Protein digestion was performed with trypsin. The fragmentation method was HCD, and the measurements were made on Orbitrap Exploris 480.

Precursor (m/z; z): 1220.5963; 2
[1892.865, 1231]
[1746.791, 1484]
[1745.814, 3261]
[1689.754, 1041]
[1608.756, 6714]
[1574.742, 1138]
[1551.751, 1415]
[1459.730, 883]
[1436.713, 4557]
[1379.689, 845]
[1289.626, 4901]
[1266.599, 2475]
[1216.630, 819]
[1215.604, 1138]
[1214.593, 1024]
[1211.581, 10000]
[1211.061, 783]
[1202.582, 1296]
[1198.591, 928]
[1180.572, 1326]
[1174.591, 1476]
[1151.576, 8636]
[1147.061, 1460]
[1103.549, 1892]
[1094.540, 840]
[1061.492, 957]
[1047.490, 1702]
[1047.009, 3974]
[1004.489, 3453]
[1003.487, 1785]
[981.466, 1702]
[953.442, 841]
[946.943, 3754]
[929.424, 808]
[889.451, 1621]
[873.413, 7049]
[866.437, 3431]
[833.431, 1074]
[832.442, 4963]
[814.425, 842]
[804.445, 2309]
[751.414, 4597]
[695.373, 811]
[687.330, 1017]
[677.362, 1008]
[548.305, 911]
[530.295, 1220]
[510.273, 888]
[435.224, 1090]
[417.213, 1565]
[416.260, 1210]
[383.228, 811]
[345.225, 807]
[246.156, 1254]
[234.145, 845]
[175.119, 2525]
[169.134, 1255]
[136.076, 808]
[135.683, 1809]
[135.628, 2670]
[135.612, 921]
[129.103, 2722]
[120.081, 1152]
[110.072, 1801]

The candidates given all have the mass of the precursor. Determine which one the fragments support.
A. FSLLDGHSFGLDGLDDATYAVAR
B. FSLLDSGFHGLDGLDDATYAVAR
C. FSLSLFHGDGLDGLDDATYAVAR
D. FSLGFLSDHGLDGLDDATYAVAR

(C)
For the b and y ions, the match counts are 22 for A, 22 for B, 34 for C and 22 for D.

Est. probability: 0.99
Ion assignments: {"110.072": "H immonium", "120.081": "F immonium", "136.076": "Y immonium", "175.119": "y1", "246.156": "y2", "345.225": "y3", "416.260": "y4", "417.213": "b4-H2O", "435.224": "b4", "530.295": "b5-H2O", "548.305": "b5", "677.362": "b6-H2O", "695.373": "b6", "751.414": "y7", "804.445": "a7", "814.425": "b7-H2O", "832.442": "b7", "866.437": "y8", "873.413": "y17^2", "889.451": "b8", "946.943": "y18^2", "981.466": "y9", "1003.487": "y19^2", "1004.489": "b9", "1047.009": "y20^2", "1061.492": "b10", "1094.540": "y10", "1103.549": "y21^2", "1147.061": "y22^2", "1151.576": "y11", "1174.591": "b11", "1211.581": "precursor-H2O^2", "1266.599": "y12", "1289.626": "b12", "1379.689": "y13", "1436.713": "y14", "1459.730": "b14", "1551.751": "y15", "1574.742": "b15", "1608.756": "y16", "1689.754": "b16", "1745.814": "y17", "1892.865": "y18"}